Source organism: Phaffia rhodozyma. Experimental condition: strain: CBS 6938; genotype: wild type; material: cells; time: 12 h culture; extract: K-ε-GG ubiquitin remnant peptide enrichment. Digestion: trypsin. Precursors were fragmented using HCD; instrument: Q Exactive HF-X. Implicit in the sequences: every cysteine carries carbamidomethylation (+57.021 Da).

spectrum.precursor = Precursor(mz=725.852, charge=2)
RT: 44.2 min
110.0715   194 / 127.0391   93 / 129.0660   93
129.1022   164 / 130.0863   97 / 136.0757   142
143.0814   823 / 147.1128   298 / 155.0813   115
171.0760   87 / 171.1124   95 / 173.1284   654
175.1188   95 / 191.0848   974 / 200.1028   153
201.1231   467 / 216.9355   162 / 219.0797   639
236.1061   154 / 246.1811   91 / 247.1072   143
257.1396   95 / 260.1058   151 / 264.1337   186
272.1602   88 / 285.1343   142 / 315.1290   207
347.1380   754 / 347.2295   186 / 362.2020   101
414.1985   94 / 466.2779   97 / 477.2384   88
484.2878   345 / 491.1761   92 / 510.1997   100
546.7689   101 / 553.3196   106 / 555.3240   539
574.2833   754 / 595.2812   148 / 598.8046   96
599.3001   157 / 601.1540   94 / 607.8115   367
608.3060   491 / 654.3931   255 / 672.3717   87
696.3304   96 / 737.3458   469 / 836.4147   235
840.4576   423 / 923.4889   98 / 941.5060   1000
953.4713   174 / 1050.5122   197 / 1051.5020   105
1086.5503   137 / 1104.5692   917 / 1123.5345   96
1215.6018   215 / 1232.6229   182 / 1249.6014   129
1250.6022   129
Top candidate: SMQYTDAVAHTVK
Certainty: confident
Modifications: none | Formula: C62H99N17O21S | Calculated mass: 1449.6922 Da | Share of listed intensity explained: 55% | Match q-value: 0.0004 | Species: Phaffia rhodozyma | Order taken from the database: S1-M2, D6-A7
Annotation: 110.0715 immonium H; 129.1022 y1-H2O+; 130.0863 y1-NH3+; 136.0757 immonium Y; 147.1128 y1+; 171.1124 internal-AV; 191.0848 a2+; 219.0797 b2+; 246.1811 y2+; 260.1058 internal-MQ; 347.1380 b3+; 347.2295 y3+; 466.2779 y4-H2O+; 484.2878 y4+; 510.1997 b4+; 555.3240 y5+; 607.8115 y11-H2O++; 608.3060 y11-NH3++; 654.3931 y6+; 840.4576 y8+; 923.4889 y9-H2O+; 941.5060 y9+; 1086.5503 y10-H2O+; 1104.5692 y10+; 1215.6018 y11-NH3+; 1232.6229 y11+
Likely co-fragmented peptide: TVAQDVVYPDQSK, charge 2, m/z 725.36; its peaks: 201.1231 b2+; 272.1602 b3+; 362.2020 y3+; 574.2833 y5+; 737.3458 y6+; 836.4147 y7+; 1050.5122 y9+; 1249.6014 y11+